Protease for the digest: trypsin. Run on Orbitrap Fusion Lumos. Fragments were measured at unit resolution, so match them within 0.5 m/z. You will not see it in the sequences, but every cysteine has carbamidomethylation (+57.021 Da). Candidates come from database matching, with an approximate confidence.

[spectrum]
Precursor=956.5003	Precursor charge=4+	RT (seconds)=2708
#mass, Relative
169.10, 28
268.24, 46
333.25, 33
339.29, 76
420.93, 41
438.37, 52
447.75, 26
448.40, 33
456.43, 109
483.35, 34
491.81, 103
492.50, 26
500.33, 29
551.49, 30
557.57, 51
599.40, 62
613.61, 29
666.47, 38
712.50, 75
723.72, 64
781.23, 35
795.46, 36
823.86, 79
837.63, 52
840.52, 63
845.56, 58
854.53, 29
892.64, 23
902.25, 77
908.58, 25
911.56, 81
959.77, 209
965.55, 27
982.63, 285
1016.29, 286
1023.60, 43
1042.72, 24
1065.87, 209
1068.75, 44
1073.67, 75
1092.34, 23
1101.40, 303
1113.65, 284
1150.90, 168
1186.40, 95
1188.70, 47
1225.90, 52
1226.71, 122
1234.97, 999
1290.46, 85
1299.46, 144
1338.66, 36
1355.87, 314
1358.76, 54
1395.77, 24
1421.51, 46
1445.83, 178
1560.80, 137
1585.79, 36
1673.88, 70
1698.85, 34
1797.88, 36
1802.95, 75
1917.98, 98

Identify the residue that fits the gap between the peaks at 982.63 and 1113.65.
For a gap of 131.02, the match is methionine (M), with residue mass 131.04.

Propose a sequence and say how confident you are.
KQNEVLQAAMLEPAVAVLDEIDSGLDIDRLQDVSK
ID confidence: 99%

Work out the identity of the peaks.
333.25  y3
448.40  y4
845.56  y7
1073.67  y9
1188.70  y10
1358.76  y12
1445.83  y13
1560.80  y14
1673.88  y15
837.63  y15^2+
1802.95  y16
902.25  y16^2+
1917.98  y17
959.77  y17^2+
1016.29  y18^2+
1065.87  y19^2+
1101.40  y20^2+
1150.90  y21^2+
1186.40  y22^2+
1234.97  y23^2+
1299.46  y24^2+
1355.87  y25^2+
1421.51  y26^2+
500.33  b4
599.40  b5
712.50  b6
840.52  b7
420.93  b7^2+
911.56  b8
456.43  b8^2+
982.63  b9
491.81  b9^2+
1113.65  b10
557.57  b10^2+
1226.71  b11
1225.90  y23-H2O^2+
1290.46  y24-H2O^2+
965.55  b9-NH3
1338.66  b12-NH3

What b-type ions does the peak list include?
b4, b5, b6, b7, b8, b9, b10 and b11.

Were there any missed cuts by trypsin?
The enzyme failed to cut after K1 and R29, giving a count of 2.